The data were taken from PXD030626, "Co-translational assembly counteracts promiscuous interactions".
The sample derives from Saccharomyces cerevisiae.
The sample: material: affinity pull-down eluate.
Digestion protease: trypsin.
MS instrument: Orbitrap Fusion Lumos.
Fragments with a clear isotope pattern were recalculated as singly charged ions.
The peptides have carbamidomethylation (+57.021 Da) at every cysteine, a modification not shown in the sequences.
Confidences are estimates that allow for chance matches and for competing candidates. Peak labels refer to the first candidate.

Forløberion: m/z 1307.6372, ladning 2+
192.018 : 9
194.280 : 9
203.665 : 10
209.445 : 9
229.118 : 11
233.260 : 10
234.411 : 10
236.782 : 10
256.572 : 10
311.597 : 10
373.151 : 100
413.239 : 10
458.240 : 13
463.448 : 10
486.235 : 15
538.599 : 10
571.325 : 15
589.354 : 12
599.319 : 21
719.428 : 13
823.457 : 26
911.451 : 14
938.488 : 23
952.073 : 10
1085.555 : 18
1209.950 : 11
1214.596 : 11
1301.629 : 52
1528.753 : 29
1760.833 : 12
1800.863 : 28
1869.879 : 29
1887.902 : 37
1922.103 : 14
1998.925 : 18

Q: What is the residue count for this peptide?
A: 23 residues in total.

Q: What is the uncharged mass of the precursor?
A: First m/z − 1.00728, then × 2: 2613.260 Da.

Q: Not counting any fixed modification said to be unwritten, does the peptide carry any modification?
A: Modifications to report: none.

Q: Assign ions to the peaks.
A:
ion	m/z
internal-DL	229.118
b(3)	373.151
a(4)	458.240
b(4)	486.235
a(5)	571.325
y(5)	589.354
b(5)	599.319
y(7)	823.457
y(8)	938.488
y(9)	1085.555
y(10)	1214.596
y(11)	1301.629
y(13)	1528.753
y(16)	1800.863
y(17)-H2O	1869.879
y(17)	1887.902
y(18)-NH3	1998.925

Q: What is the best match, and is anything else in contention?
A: AWDLLQSGSQNISEFDSFTDILK
Confidence: 0.99
Competing matches: none